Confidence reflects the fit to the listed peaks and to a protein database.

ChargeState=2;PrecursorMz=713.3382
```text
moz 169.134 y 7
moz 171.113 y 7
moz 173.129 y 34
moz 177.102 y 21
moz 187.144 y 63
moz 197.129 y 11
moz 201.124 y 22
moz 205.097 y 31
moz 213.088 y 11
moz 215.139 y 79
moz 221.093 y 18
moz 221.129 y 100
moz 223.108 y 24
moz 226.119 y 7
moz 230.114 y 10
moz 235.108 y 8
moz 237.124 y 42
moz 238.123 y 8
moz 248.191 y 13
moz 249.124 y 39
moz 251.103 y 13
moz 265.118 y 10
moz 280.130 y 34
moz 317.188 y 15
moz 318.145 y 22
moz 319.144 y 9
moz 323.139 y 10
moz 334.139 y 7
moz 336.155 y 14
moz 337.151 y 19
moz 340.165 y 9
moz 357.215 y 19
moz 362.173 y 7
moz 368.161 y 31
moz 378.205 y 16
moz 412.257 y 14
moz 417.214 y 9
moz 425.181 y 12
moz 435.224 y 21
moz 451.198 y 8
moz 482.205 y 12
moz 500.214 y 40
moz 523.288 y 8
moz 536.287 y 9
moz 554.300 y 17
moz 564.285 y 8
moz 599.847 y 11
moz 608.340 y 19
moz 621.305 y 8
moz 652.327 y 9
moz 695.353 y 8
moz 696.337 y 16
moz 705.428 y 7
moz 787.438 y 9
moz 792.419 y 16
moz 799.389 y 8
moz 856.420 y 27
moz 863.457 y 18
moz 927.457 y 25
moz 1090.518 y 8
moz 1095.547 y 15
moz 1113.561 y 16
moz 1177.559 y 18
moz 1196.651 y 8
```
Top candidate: TFSYAGFEM(+15.99)QPK(+4.03)
Posterior probability: 99%
Mods: oxidation on M9 and a SILAC label on K12 | Monoisotopic mass: 1424.6584 Da | From protein: T-complex protein 1 subunit eta (CCT7, Q99832) | Residues: 219-230 | Residues whose order the peaks leave open: T1-F2, M9-Q10, P11-K12
Peak labels: 221.129: a2 | 248.191: y2 | 249.124: b2 | 318.145: b3-18 | 334.139: int. GFE | 336.155: b3 | 523.288: y4 | 652.327: y5 | 792.419: y7-64 | 799.389: y6 | 856.420: y7 | 863.457: y8-64 | 927.457: y8 | 1090.518: y9 | 1113.561: y10-64 | 1177.559: y10

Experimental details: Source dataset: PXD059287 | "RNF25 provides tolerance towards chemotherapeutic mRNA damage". In terms of species, the sample is from Homo sapiens. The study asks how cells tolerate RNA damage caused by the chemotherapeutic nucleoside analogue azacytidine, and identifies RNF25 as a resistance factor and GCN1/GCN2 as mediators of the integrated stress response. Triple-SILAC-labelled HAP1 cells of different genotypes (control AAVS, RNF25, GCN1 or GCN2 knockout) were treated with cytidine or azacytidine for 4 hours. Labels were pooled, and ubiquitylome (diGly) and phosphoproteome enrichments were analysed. Enzyme used for proteolysis: trypsin. Instrument: Q Exactive Plus; fragmentation: HCD.